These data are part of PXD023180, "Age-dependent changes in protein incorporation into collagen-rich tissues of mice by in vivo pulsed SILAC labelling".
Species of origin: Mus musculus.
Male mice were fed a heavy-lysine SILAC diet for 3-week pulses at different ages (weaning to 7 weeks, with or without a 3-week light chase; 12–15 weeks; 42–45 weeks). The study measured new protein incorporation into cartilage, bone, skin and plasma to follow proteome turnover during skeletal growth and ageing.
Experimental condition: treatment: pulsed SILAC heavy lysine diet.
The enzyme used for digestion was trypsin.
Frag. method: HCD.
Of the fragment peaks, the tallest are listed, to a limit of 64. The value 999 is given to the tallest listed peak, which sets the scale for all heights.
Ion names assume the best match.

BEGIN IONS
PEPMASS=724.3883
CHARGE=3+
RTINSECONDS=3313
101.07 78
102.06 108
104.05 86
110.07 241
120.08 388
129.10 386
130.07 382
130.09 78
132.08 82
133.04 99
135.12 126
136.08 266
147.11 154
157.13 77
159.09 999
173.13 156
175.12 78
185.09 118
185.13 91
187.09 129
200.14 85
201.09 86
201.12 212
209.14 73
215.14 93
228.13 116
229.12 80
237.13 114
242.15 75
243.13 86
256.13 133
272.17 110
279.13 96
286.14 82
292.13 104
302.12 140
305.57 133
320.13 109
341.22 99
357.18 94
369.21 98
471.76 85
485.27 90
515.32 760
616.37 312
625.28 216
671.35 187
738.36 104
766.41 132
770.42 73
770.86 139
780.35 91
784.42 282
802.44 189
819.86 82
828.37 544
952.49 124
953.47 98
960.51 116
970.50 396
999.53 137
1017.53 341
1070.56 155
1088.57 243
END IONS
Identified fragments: 102.06 a1, 129.10 y1-18, 130.09 y1-17, 147.11 y1, 157.13 internal-IA-28, 159.09 Imm-W, 185.09 internal-PS, 185.13 internal-IA, 200.14 internal-NL-28, 201.09 b2, 201.12 y4-17^2, 215.14 internal-LE-28, 228.13 internal-NL, 242.15 internal-IAG, 243.13 internal-LE, 256.13 internal-PSA, 286.14 internal-TPS, 357.18 internal-NLE, 369.21 internal-PSAL, 471.76 y9-18^2, 485.27 internal-KNLE, 515.32 y5, 616.37 y6, 766.41 b7-18, 784.42 b7, 802.44 y7, 952.49 b8-18, 953.47 b8-17, 960.51 y9, 970.50 b8, 999.53 y10-18, 1017.53 y10, 1070.56 y11-18, 1088.57 y11
Top hit: EAVKNLEWIAGGTWTPSALK (almost certain)
Modifications: none; Molecular formula: C100H155N25O29; Theoretical neutral mass: 2170.1423 Da; Mass error: +0.4 ppm; Matched intensity: 59%; Organism: Mus musculus; Observed mass: 2170.143 Da